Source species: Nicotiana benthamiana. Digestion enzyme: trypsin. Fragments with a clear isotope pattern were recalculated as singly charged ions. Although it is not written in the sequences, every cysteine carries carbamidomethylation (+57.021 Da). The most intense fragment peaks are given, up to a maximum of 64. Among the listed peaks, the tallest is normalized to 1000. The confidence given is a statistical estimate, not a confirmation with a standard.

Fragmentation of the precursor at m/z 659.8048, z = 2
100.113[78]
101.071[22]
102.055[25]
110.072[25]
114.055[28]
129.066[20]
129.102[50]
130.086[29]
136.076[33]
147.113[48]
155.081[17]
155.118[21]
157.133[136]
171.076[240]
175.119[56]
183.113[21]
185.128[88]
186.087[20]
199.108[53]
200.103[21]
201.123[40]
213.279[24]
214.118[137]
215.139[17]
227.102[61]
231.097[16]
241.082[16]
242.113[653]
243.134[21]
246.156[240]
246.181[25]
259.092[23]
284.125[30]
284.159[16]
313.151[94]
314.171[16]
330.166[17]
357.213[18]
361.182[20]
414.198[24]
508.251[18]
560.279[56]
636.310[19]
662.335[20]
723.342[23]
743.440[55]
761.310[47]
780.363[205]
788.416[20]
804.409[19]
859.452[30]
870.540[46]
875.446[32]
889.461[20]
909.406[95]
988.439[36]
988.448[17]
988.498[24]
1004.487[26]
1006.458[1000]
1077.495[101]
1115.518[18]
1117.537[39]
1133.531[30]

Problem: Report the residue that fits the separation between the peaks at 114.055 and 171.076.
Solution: The distance between the peaks is 57.021, which fits the residue mass of glycine (G), 57.021.

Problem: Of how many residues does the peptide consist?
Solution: The peptide is 13 residues long.

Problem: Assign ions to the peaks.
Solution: imm. Q (101.07), imm. E (102.06), b_1 (114.06), int. GA (129.07), b_2 (171.08), y_1 (175.12), int. PE-CO (199.11), int. GAA (200.10), a_3 (214.12), int. PE (227.10), b_3 (242.11), y_2 (246.16), int. PEG (284.13), b_4 (313.15), y_3 (361.18), y_4 (508.25), y_5 (636.31), y_6 (723.34), y_7 (780.36), y_8 (909.41), y_9-H2O (988.45), y_9 (1006.46), y_10 (1077.50)

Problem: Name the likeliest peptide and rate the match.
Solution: (+42.01)-AGAAPEGSQFDAR, high, 99%